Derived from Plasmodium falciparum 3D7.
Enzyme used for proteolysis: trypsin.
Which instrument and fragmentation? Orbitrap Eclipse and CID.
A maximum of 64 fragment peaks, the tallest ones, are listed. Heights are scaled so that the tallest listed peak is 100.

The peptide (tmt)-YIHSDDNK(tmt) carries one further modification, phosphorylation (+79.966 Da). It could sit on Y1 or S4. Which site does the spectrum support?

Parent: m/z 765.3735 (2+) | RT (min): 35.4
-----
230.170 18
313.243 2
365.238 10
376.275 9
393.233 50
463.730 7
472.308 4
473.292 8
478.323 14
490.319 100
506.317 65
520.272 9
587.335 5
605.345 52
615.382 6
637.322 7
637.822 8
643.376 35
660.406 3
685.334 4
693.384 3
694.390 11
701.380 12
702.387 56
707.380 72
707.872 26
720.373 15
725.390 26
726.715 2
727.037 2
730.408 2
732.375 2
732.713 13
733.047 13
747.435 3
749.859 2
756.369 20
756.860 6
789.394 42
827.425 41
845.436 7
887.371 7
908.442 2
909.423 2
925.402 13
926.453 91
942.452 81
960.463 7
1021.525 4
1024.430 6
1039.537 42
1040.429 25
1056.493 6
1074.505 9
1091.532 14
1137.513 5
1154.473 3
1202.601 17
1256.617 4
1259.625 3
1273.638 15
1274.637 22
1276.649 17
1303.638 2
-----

Site: S4. Peptide: (tmt)-YIHS(ph)DDNK(tmt). The modification must be on S4, not on Y1, to fit b1+ at 393.233, b2+ at 506.317 and b3+ at 643.376.

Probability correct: 99%
Marked peaks:
230.170 cleaved tag
365.238 a1+
376.275 y1+
393.233 b1+
463.730 y6-H3PO4++
472.308 y2-H2O+
473.292 y2-NH3+
478.323 a2+
490.319 y2+
506.317 b2+
520.272 y7-H3PO4++
587.335 y3-H2O+
605.345 y3+
615.382 a3+
643.376 b3+
720.373 y4+
756.369 precursor-H2O++
756.860 precursor-NH3++
789.394 y5-H3PO4+
827.425 b5-H3PO4+
887.371 y5+
925.402 b5+
926.453 y6-H3PO4+
942.452 b6-H3PO4+
1024.430 y6+
1039.537 y7-H3PO4+
1040.429 b6+
1056.493 b7-H3PO4+
1137.513 y7+
1154.473 b7+